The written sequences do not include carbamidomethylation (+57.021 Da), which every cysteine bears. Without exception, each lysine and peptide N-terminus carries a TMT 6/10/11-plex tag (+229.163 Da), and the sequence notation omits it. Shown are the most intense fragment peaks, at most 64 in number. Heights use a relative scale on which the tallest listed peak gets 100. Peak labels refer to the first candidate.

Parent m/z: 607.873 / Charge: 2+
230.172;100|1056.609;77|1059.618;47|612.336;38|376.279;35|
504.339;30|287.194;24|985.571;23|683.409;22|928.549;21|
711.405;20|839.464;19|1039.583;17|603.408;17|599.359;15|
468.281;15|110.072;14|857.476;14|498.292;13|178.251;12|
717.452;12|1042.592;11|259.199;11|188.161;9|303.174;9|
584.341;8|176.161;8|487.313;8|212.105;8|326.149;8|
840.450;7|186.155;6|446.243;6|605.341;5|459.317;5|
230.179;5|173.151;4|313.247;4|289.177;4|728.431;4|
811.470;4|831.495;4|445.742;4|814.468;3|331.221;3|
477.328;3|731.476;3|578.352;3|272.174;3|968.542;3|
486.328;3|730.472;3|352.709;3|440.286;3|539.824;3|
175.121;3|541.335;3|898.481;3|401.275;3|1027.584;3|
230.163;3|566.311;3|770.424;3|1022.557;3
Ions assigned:
ion	m/z
y1	376.279
y2	504.339
y3	603.408
y4	717.452
y5	831.495
y6	928.549
b1	287.194
b3	498.292
b4	612.336
b5	711.405
b6	839.464
y2-H2O	486.328
y2-NH3	487.313
y5-NH3	814.468
a1	259.199
a4	584.341
a5	683.409
a6	811.470
precursor-NH3 2+	599.359
internal PNN	326.149
tag ion	230.172
Possible peptides:
1) GPNNVQK	firm
Monoisotopic mass: 1213.7185 Da
Protein's organism: Desulfitobacterium hafniense
Neutral mass: 1213.731 Da

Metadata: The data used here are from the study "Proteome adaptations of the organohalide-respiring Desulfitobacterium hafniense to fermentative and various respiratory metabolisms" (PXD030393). Source species: Desulfitobacterium hafniense DCB-2. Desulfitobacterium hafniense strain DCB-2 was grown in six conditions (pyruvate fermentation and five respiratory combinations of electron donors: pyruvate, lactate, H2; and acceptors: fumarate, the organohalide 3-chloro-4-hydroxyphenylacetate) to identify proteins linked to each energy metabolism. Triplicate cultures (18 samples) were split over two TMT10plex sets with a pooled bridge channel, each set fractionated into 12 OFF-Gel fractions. Experimental condition: strain: DCB-2; material: cells; extract: OFF-Gel peptide fraction; fraction: 12. Proteins were digested with trypsin. Acquisition: HCD on Orbitrap Fusion Lumos.